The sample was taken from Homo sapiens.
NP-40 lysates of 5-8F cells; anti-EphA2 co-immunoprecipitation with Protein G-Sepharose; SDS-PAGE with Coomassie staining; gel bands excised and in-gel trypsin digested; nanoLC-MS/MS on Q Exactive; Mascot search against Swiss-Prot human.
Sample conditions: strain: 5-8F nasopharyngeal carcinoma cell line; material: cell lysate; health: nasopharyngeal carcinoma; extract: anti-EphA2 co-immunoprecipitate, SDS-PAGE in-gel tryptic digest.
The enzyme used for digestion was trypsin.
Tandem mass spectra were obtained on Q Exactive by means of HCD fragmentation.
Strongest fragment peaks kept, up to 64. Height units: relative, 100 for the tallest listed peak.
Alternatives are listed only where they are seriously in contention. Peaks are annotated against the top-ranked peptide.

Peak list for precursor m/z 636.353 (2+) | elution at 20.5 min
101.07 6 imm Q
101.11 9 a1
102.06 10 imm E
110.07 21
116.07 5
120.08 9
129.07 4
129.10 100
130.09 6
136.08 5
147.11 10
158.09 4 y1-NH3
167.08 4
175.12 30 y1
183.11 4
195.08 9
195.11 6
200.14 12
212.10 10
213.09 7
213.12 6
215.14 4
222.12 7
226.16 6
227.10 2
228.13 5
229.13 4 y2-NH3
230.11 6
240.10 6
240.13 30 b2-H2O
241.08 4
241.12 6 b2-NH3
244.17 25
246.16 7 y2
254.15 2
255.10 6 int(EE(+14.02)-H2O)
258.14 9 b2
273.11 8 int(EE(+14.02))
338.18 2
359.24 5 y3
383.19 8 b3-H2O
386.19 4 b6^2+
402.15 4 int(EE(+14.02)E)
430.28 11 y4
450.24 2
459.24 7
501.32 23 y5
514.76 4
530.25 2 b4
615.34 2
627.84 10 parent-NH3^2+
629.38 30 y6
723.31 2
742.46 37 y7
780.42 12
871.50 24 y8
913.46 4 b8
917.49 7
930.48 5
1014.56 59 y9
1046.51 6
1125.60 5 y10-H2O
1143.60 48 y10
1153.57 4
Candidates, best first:
1) KEE(+14.02)ELQAALAR | 90%
Modified residues: methylation on E3 | Elemental formula: C54H94N16O19 | Intensity explained: 54% | Bonds covered: 10 of 10